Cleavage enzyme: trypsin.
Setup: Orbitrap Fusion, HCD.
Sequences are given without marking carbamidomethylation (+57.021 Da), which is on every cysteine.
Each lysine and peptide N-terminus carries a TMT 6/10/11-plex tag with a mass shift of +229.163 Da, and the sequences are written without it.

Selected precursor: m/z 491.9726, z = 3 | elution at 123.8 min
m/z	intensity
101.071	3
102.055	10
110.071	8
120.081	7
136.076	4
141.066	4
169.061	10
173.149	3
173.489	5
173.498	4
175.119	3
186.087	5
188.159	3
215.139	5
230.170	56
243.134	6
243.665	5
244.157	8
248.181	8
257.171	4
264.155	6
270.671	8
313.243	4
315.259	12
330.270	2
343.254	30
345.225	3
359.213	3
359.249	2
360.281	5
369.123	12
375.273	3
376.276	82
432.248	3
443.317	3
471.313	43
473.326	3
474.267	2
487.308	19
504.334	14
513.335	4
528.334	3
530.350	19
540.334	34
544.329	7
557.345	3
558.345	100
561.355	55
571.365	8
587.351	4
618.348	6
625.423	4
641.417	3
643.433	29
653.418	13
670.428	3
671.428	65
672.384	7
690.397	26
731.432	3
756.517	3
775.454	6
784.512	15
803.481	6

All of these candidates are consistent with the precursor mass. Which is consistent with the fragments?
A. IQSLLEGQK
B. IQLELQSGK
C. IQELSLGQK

IQSLLEGQK, choice A. How many b and y ions does each candidate match? 10 for A, 3 for B and 5 for C.

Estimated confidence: near certain
Annotated peaks: imm Q = 101.071, imm E = 102.055, internal-GQ = 186.087, internal-LE-CO = 215.139, cleaved tag = 230.170, internal-LE = 243.134, y2-NH3 2+ = 244.157, a1 = 315.259, b1 = 343.254, y1-NH3 = 359.249, y1 = 376.276, a2 = 443.317, b2 = 471.313, y2-NH3 = 487.308, y2 = 504.334, a3 = 530.350, b3-H2O = 540.334, y3-NH3 = 544.329, b3 = 558.345, y3 = 561.355, a4 = 643.433, b4-H2O = 653.418, b4 = 671.428, y4-H2O = 672.384, y4 = 690.397, a5 = 756.517, b5 = 784.512, y5 = 803.481